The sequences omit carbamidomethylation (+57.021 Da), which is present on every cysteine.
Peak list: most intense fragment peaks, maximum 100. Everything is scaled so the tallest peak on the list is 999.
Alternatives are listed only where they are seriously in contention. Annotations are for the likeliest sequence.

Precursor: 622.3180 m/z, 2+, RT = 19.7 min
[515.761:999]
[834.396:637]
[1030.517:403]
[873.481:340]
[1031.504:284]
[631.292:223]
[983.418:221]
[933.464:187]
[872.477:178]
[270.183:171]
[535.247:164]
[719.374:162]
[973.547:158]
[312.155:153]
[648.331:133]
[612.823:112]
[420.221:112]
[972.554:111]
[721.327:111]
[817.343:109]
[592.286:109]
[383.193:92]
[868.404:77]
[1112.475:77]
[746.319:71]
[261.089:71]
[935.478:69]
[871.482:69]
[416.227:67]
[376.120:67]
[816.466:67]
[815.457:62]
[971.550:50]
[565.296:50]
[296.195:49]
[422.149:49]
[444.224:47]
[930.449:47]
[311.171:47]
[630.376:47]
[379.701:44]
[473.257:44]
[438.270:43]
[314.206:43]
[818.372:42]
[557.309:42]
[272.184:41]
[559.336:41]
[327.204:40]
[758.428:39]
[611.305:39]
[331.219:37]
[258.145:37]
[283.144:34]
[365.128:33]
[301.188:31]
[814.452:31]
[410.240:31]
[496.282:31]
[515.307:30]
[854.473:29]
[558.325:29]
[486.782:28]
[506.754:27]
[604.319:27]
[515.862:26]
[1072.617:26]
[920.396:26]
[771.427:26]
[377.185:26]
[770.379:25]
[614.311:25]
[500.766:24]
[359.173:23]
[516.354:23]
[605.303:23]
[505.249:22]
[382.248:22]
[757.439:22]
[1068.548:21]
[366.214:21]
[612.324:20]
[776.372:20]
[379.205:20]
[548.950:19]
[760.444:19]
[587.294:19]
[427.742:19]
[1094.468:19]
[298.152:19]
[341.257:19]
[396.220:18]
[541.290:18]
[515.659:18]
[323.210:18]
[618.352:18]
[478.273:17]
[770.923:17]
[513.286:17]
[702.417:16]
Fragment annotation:
420.221 y4
535.247 y5 +D
648.331 y6 +L
719.374 y7 +A
834.396 y8 +D
933.464 y9 +V
1030.517 y10 +P
515.761 y10(2+)
565.296 y11(2+) +V
311.171 b4
410.240 b5 +V
506.754 y10-H2O(2+)
296.195 internal-VPV
312.155 internal-PVD
383.193 internal-PVDA
611.305 internal-PVDALD
Candidate sequences:
* GGVPVDALDTSGR, almost certain, 99%
Error: +0.8 ppm
Protein match: Uncharacterized protein (MXAN_6932, Q1CX27)
Protein positions: 333-345
Measured neutral mass: 1242.621 Da
Residues whose order the peaks leave open: T10-R13

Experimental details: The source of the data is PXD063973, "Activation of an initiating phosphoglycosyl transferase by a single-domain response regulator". The sample material stems from Myxococcus xanthus DK 1622. The protease used was trypsin. Note that the data were acquired on Orbitrap Exploris 480 with HCD fragmentation.